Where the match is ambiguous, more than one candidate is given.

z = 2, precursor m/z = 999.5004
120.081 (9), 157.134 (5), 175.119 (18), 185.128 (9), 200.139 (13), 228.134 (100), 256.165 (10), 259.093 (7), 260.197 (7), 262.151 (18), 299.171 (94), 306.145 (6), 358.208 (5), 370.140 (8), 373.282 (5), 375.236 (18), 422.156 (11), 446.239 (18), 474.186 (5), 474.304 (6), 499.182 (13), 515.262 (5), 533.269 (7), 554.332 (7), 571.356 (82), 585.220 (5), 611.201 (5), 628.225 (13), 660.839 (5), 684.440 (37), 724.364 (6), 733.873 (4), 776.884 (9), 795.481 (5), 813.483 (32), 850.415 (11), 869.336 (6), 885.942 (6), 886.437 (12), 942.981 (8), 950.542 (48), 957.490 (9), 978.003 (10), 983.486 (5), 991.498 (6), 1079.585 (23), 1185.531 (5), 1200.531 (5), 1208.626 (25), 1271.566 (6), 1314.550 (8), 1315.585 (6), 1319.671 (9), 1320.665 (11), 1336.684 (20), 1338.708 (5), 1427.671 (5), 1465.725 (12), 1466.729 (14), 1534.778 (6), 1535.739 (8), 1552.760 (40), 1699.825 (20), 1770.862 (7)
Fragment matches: {"175.119": "y1 +R", "262.151": "y2 +S", "375.236": "y3 +L", "474.304": "y4 +V", "571.356": "y5 +P", "684.440": "y6 +L", "813.483": "y7 +E", "950.542": "y8 +H", "1079.585": "y9 +E", "1208.626": "y10 +E", "1336.684": "y11 +Q", "1465.725": "y12 +E", "1552.760": "y13 +S", "776.884": "y13^2", "1699.825": "y14 +F", "850.415": "y14^2", "1770.862": "y15 +A", "885.942": "y15^2", "228.134": "b2 +[Carbamyl]-AL", "299.171": "b3 +A", "446.239": "b4 +F", "533.269": "b5 +S", "1314.550": "b11", "358.208": "y3-NH3", "554.332": "y5-NH3", "1319.671": "y11-NH3", "724.364": "y12-H2O^2", "1535.739": "y13-NH3", "515.262": "b5-H2O", "200.139": "a2", "157.134": "int(LA-CO)", "185.128": "int(LA)", "259.093": "int(EE)", "306.145": "int(AFS)", "474.186": "int(SEQE)", "120.081": "immonium F", "886.437": "y15^2 13C", "1320.665": "y11-NH3 13C", "1466.729": "y12 13C"}
Assignment: [Carbamyl]-ALAFSEQEEHELPVLSR - 99%
Mods: carbamylation on the N-terminus | Formula: C87H136N24O30 | Precursor error: +0.4 ppm | Intensity explained: 82% | Backbone bonds with an ion: 15 of 16 | Organism: Homo sapiens | Stretches of unproven order: A1-L2

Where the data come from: Sample organism: Homo sapiens. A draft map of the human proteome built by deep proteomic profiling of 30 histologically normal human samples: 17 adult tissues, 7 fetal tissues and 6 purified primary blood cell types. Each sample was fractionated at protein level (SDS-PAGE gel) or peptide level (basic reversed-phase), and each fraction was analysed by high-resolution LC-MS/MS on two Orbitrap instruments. Conditions of this sample: clinical group: histologically normal; time: adult; material: monocytes; extract: basic reversed-phase peptide fractionation; method: basic reversed-phase fractionation, LTQ Orbitrap Elite; fraction: 08. The experiment used HCD for fragmentation.